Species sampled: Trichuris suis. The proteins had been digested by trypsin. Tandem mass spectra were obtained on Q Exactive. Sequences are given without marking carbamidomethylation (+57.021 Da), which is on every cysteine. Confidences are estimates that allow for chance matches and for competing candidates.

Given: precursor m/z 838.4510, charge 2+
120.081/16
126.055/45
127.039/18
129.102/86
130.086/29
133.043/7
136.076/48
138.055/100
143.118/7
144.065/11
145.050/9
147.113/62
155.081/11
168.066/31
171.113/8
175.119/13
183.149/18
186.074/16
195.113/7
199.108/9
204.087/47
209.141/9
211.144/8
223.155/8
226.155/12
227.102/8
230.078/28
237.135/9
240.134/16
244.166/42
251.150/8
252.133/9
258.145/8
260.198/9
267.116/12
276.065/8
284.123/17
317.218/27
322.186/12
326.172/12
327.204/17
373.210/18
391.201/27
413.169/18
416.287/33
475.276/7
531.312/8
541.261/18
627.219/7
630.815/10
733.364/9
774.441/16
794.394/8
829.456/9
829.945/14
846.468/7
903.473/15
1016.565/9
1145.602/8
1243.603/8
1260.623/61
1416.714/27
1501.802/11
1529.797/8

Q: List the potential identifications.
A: RPYTTNLGLEN[+0.9840]VGIK
Certainty: almost certain

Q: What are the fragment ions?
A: {"y1": 147.11, "y2": 260.20, "y3": 317.22, "y4": 416.29, "y5": 531.31, "b6": 733.36, "b8": 903.47, "b10": 1145.60, "b11": 1260.62, "b11++": 630.82, "b13": 1416.71, "b14": 1529.80, "y1-H2O": 129.10, "y1-NH3": 130.09, "y14-H2O": 1501.80, "b2-NH3": 237.14, "b11-NH3": 1243.60, "precursor-H2O++": 829.46, "precursor-NH3++": 829.95, "immonium Y": 136.08}

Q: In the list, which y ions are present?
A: y1, y2, y3, y4 and y5.

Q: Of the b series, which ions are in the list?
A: b6, b8, b10, b11, b13 and b14.

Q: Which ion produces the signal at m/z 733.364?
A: m/z 733.364 = b6; the first 6 residues (RPYTTN), charge 1+.

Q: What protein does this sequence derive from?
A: Dihydrolipoyl dehydrogenase (M514_06698, A0A085NHL9), residues 335 to 349 (not unique: other genes encoding it, 1).